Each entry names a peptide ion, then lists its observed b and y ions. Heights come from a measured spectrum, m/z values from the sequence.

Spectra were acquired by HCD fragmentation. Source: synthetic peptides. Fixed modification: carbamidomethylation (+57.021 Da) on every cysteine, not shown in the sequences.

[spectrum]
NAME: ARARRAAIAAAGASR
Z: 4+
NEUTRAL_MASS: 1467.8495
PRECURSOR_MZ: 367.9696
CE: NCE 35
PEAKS
603.321 | 3 <y7>
568.842 | 5 <b12^2>
540.331 | 2 <b11^2>
532.284 | 13 <y6>
504.812 | 32 <b10^2>
469.294 | 59 <b9^2>
461.247 | 44 <y5>
433.775 | 30 <b8^2>
390.210 | 100 <y4>
377.233 | 15 <b7^2>
360.556 | 3 <b11^3>
341.715 | 2 <b6^2>
336.877 | 14 <b10^3>
333.188 | 19 <y3>
313.198 | 26 <b9^3>
306.196 | 1 <b5^2>
289.519 | 11 <b8^3>
262.151 | 23 <y2>
251.825 | 13 <b7^3>
231.127 | 2 <y5^2>
228.146 | 6 <b2>
204.466 | 2 <b5^3>
195.608 | 1 <y4^2>
175.119 | 17 <y1>
167.098 | 2 <y3^2>

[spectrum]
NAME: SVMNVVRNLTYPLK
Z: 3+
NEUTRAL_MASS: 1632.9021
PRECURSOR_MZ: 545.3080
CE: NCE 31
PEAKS
900.472 | 2 <b8>
773.942 | 3 <y13^2>
724.408 | 100 <y12^2>
658.888 | 29 <y11^2>
621.361 | 3 <y5>
601.866 | 8 <y10^2>
552.332 | 9 <y9^2>
520.313 | 4 <y4>
502.798 | 3 <y8^2>
357.250 | 20 <y3>
260.197 | 2 <y2>
187.108 | 18 <b2>
147.113 | 7 <y1>

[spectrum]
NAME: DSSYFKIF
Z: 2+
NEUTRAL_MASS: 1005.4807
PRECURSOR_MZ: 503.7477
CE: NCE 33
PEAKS
841.409 | 16 <b7>
804.429 | 19 <y6>
728.325 | 2 <b6>
717.397 | 25 <y5>
600.230 | 12 <b5>
554.334 | 87 <y4>
453.162 | 12 <b4>
407.265 | 59 <y3>
359.202 | 6 <y5^2>
290.098 | 9 <b3>
279.170 | 29 <y2>
203.066 | 55 <b2>
166.086 | 100 <y1>

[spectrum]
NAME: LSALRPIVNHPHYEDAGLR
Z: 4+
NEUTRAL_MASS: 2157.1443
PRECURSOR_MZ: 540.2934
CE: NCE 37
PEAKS
1194.565 | 2 <y10>
1057.506 | 54 <y9>
964.594 | 5 <b9>
960.453 | 20 <y8>
935.982 | 2 <b17^2>
887.461 | 2 <y15^2>
823.394 | 100 <y7>
809.410 | 16 <y14^2>
760.884 | 2 <y13^2>
751.482 | 2 <b7>
704.342 | 4 <y12^2>
682.361 | 78 <y18^3>
668.386 | 1 <b12^2>
660.331 | 36 <y6>
654.808 | 3 <y11^2>
653.350 | 31 <y17^3>
638.398 | 6 <b6>
629.671 | 8 <y16^3>
539.943 | 2 <y14^3>
531.289 | 22 <y5>
529.257 | 87 <y9^2>
480.730 | 61 <y8^2>
416.262 | 88 <y4>
345.224 | 6 <y3>
319.703 | 2 <b6^2>
288.203 | 4 <y2>
272.160 | 4 <b3>
271.176 | 3 <b5^2>
201.123 | 19 <b2>
175.119 | 29 <y1>

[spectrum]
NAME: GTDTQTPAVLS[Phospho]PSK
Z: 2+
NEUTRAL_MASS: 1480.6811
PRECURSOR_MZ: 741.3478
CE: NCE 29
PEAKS
979.486 | 39 <y9>
878.438 | 100 <y8>
710.348 | 9 <y6>
611.280 | 9 <y5>
604.800 | 5 <y11^2>
604.257 | 17 <b6>
503.210 | 10 <b5>
498.196 | 12 <y4>
375.151 | 21 <b4>
331.198 | 14 <y3>
274.103 | 7 <b3>
234.145 | 9 <y2>
159.076 | 4 <b2>
147.113 | 10 <y1>

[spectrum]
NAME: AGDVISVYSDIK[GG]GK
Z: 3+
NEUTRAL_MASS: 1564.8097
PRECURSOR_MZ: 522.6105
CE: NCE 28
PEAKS
1223.663 | 3 <y10>
1110.579 | 30 <y9>
1023.547 | 13 <y8>
924.479 | 78 <y7>
805.409 | 3 <b8>
761.415 | 100 <y6>
747.894 | 5 <y13^2>
719.383 | 4 <y12^2>
674.383 | 36 <y5>
661.869 | 3 <y11^2>
642.346 | 9 <b7>
612.335 | 16 <y10^2>
559.356 | 24 <y4>
555.793 | 8 <y9^2>
543.277 | 10 <b6>
512.277 | 7 <y8^2>
462.743 | 25 <y7^2>
456.245 | 13 <b5>
446.272 | 42 <y3>
381.211 | 6 <y6^2>
343.161 | 24 <b4>
337.695 | 1 <y5^2>
280.182 | 3 <y4^2>
244.093 | 36 <b3>
204.134 | 17 <y2>
147.113 | 3 <y1>
129.066 | 15 <b2>

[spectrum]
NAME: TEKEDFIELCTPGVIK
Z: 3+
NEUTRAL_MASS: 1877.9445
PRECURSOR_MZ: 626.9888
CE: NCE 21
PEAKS
1366.620 | 1 <b11>
1105.541 | 10 <b9>
1016.544 | 27 <y9>
992.457 | 59 <b8>
887.502 | 40 <y8>
866.927 | 2 <b15^2>
863.415 | 31 <b7>
824.934 | 4 <y14^2>
810.385 | 3 <b14^2>
774.418 | 100 <y7>
750.330 | 50 <b6>
683.813 | 3 <b11^2>
614.387 | 54 <y6>
603.262 | 5 <b5>
565.318 | 3 <y10^2>
553.274 | 26 <b9^2>
513.340 | 42 <y5>
508.776 | 10 <y9^2>
496.732 | 60 <b8^2>
488.235 | 5 <b4>
444.255 | 33 <y8^2>
432.211 | 15 <b7^2>
416.287 | 2 <y4>
387.713 | 20 <y7^2>
375.669 | 5 <b6^2>
359.193 | 2 <b3>
307.697 | 3 <y6^2>
260.197 | 14 <y2>
257.173 | 2 <y5^2>
231.098 | 6 <b2>
147.113 | 10 <y1>

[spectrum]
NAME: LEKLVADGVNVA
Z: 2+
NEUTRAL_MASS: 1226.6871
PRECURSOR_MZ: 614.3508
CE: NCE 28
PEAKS
1114.610 | 1 <y11>
1039.578 | 73 <b10>
985.568 | 5 <y10>
925.535 | 34 <b9>
826.467 | 14 <b8>
769.445 | 14 <b7>
744.389 | 1 <y8>
654.419 | 15 <b6>
645.320 | 11 <y7>
583.381 | 40 <b5>
574.283 | 3 <y6>
569.827 | 48 <b11^2>
520.293 | 100 <b10^2>
484.313 | 17 <b4>
463.271 | 18 <b9^2>
459.256 | 1 <y5>
413.737 | 6 <b8^2>
371.229 | 10 <b3>
303.166 | 17 <y3>
243.134 | 18 <b2>
189.123 | 38 <y2>

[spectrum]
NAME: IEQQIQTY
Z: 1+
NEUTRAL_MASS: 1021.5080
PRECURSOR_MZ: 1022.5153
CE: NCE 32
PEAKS
841.441 | 1 <b7>
740.394 | 3 <b6>
612.335 | 26 <b5>
524.271 | 1 <y4>
499.251 | 100 <b4>
411.187 | 7 <y3>
371.193 | 80 <b3>
283.129 | 8 <y2>
243.134 | 37 <b2>
182.081 | 14 <y1>

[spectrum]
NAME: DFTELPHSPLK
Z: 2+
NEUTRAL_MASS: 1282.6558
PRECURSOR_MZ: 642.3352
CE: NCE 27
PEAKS
1137.557 | 4 <b10>
1021.568 | 28 <y9>
927.421 | 5 <b8>
920.520 | 21 <y8>
840.389 | 3 <b7>
791.477 | 24 <y7>
678.393 | 100 <y6>
606.277 | 8 <b5>
584.822 | 7 <y10^2>
581.341 | 6 <y5>
511.287 | 30 <y9^2>
493.193 | 19 <b4>
460.764 | 3 <y8^2>
444.282 | 14 <y4>
396.242 | 4 <y7^2>
364.150 | 15 <b3>
357.250 | 14 <y3>
339.700 | 2 <y6^2>
263.103 | 25 <b2>
260.197 | 1 <y2>
147.113 | 7 <y1>

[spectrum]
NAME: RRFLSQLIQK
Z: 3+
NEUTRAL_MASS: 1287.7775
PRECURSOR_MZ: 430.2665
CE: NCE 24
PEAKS
571.843 | 100 <b9^2>
507.814 | 88 <b8^2>
451.272 | 50 <b7^2>
147.113 | 25 <y1>